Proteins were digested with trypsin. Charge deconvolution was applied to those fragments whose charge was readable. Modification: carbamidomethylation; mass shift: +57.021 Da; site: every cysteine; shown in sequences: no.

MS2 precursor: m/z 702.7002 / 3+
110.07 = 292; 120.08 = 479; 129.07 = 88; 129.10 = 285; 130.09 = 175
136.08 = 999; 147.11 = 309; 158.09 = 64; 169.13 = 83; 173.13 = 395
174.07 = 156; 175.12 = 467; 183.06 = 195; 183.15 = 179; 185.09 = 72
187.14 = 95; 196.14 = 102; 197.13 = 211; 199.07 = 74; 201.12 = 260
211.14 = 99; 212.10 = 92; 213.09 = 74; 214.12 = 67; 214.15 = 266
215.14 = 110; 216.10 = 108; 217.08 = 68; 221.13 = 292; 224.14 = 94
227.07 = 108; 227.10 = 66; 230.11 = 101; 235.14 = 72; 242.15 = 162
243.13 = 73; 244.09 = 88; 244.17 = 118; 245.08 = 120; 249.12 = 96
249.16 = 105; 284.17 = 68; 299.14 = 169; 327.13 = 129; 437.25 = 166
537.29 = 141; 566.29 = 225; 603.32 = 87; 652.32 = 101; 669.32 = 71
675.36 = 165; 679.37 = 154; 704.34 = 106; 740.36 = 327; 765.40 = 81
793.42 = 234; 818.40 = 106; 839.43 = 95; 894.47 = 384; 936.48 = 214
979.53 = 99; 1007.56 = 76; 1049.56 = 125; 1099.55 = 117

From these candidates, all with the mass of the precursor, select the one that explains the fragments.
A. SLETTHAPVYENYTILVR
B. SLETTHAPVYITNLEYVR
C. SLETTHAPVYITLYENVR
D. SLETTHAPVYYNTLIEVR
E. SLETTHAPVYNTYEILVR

Option B: SLETTHAPVYITNLEYVR.

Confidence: near certain
Assignments: Imm-H 110.07, Imm-Y 136.08, y1-NH3 158.09, int(PV-CO) 169.13, a2 173.13, y1 175.12, int(IT-CO) 187.14, int(PV) 197.13, b2 201.12, int(IT) 215.14, int(TN) 216.10, int(LE) 243.13, y3 437.25, y4 566.29, b6 669.32, y11-NH3^2 675.36, y5 679.37, b7 740.36, y6 793.42, y7 894.47, b9 936.48, y8 1007.56, b10 1099.55